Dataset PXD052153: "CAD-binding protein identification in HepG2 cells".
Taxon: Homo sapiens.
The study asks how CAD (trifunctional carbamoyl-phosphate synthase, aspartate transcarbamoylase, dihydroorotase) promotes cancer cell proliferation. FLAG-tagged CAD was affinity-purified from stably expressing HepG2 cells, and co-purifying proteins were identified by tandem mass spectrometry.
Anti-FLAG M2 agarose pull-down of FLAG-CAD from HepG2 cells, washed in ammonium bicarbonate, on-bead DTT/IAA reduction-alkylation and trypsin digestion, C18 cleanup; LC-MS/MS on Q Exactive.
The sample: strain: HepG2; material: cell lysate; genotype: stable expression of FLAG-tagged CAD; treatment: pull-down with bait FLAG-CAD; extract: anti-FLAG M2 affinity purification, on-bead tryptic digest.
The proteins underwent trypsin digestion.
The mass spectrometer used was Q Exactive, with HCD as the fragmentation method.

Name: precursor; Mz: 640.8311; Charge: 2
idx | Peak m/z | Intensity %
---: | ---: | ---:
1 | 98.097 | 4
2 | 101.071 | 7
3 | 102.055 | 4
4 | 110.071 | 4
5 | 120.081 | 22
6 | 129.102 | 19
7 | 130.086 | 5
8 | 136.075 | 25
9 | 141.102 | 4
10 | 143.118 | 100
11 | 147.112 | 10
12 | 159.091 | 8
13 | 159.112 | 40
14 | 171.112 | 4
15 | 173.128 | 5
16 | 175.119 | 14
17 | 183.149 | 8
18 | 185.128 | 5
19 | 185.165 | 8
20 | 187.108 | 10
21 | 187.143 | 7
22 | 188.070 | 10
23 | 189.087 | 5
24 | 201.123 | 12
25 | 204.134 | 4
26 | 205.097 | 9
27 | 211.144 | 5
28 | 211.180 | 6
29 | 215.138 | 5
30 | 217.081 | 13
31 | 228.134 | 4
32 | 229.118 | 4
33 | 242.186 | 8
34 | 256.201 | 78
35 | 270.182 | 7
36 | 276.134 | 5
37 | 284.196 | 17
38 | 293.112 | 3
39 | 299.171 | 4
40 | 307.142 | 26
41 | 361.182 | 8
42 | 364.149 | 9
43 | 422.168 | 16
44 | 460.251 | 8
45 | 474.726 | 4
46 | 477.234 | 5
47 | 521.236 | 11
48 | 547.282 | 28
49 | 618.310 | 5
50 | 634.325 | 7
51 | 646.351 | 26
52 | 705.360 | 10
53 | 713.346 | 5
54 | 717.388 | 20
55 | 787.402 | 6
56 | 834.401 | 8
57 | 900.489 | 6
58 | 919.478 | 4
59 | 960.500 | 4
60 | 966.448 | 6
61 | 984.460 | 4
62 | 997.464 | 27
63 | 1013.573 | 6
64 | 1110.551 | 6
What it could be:
1) [Carbamidomethyl]-LLYEALVDC[Carbamidomethyl]K 85%
2) something unlisted 15%
Mods: carbamidomethylation on the N-terminus and carbamidomethylation on C9
Calculated monoisotopic mass: 1279.6482 Da
Mass error: -0.5 ppm
Explained intensity: 51%
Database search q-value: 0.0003
Observed mass: 1279.648 Da
Residues whose order the peaks leave open: none
Fragment assignments: 147.112 y1; 307.142 y2; 422.168 y3; 521.236 y4; 634.325 y5; 705.360 y6; 834.401 y7; 997.464 y8; 1110.551 y9; 171.112 b1; 284.196 b2; 129.102 y1-H2O; 130.086 y1-NH3; 143.118 a1; 256.201 a2; 185.128 internal AL; 293.112 internal YE; 364.149 internal YEA; 477.234 internal LYEA; 102.055 immonium E; 136.075 immonium Y